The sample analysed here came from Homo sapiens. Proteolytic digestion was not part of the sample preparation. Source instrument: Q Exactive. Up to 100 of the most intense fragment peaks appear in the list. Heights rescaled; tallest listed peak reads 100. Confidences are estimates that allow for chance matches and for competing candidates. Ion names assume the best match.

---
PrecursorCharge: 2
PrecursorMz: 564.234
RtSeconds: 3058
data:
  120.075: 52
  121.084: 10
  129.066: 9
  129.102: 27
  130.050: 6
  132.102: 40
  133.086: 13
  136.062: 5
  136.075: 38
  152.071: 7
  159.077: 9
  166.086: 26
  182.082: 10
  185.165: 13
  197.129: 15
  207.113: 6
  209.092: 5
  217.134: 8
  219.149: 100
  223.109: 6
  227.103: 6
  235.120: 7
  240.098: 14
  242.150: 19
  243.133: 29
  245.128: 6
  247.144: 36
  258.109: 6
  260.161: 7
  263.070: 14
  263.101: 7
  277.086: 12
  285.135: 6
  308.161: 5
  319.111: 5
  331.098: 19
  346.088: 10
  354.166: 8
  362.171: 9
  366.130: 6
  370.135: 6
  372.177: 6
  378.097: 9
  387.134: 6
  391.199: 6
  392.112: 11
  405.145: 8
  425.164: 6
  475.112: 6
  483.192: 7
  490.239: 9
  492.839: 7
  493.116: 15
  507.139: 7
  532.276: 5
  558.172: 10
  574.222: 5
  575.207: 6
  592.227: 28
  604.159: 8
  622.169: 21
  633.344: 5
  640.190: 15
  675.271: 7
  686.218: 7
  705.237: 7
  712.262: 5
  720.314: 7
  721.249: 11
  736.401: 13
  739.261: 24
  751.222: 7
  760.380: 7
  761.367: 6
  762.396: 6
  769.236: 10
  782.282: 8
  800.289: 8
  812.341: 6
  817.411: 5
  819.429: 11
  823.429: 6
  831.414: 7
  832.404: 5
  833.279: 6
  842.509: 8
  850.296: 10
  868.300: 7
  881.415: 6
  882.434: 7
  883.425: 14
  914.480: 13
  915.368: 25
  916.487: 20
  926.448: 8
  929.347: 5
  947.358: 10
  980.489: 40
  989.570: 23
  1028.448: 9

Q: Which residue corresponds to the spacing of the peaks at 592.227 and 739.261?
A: The residue matching the gap of 147.034 is methionine (M) with oxidation, residue mass 147.035.

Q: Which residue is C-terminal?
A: It is leucine or isoleucine (L/I).

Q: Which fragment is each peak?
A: [(219.149, "a2"), (132.102, "y1"), (247.144, "b2"), (243.133, "y2-NH3"), (592.227, "b5"), (739.261, "b6"), (242.150, "y2-H2O"), (392.112, "DM[+15.9949]E internal"), (721.249, "b6-H2O"), (850.296, "b7-H2O"), (346.088, "DDD internal"), (362.171, "b3"), (378.097, "DDM[+15.9949] internal"), (405.145, "M[+15.9949]EQ internal"), (260.161, "y2"), (507.139, "DDM[+15.9949]E internal"), (868.300, "b7"), (372.177, "y3-NH3"), (387.134, "M[+15.9949]EQ-H2O internal")]

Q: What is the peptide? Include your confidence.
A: VFDDDM[+15.9949]EQL
Chance of being right: 99%

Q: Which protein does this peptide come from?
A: CLIP-associating protein 1 (CLASP1, Q7Z460), residues 1285 to 1293.

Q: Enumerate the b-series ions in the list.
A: b2, b3, b5, b6 and b7.